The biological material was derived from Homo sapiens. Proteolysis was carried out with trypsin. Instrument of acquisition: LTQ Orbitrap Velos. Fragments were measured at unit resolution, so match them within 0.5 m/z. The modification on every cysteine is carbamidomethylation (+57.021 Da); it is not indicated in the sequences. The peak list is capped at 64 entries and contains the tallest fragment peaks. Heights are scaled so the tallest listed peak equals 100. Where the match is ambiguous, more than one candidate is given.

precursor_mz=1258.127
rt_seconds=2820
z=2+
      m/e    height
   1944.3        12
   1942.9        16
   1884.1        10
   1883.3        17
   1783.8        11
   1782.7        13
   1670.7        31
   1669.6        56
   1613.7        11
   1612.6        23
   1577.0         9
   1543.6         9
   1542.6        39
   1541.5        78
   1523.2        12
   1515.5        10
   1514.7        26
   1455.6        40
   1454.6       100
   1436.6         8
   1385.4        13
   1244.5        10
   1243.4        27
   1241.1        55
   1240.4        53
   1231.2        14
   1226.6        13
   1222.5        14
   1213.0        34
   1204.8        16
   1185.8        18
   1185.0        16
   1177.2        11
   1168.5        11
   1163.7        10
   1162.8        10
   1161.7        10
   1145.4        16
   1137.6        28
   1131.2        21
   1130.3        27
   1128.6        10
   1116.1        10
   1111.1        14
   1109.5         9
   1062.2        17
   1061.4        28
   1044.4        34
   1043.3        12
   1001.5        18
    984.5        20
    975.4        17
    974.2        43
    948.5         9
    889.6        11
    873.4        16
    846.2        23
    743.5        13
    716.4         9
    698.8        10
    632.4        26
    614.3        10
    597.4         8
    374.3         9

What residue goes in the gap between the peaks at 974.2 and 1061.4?
A gap of 87.2 fits serine (S), residue mass 87.0.

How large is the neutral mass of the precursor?
By the relation M = (m/z − 1.00728) × 2, M is 2514.239 Da.

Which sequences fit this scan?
{"LKNCGCLGASPNLEQLQEENLK": "99%"}

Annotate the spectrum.
ion	m/z
y7+	873.4
y9+	1130.3
y10+	1243.4
y12+	1454.6
y13+	1541.5
y14+	1612.6
y15+	1669.6
y16+	1782.7
y17+	1942.9
y20++	1137.6
b7+	846.2
b9+	974.2
b10+	1061.4
b13+	1385.4
b14+	1514.7
b21++	1185.0
y12-H2O+	1436.6
b10-H2O+	1043.3
b10-NH3+	1044.4
y9+ isotope	1131.2
y10+ isotope	1244.5
y12+ isotope	1455.6
b14+ isotope	1515.5
y13+ isotope	1542.6
y14+ isotope	1613.7
y15+ isotope	1670.7
y16+ isotope	1783.8

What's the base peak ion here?
The annotation at m/z 1454.6 is y12+, which stands for the last 12 residues (PNLEQLQEENLK), charge 1+.

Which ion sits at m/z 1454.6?
The peak at m/z 1454.6 comes from y12+, that is, the last 12 residues (PNLEQLQEENLK), charge 1+.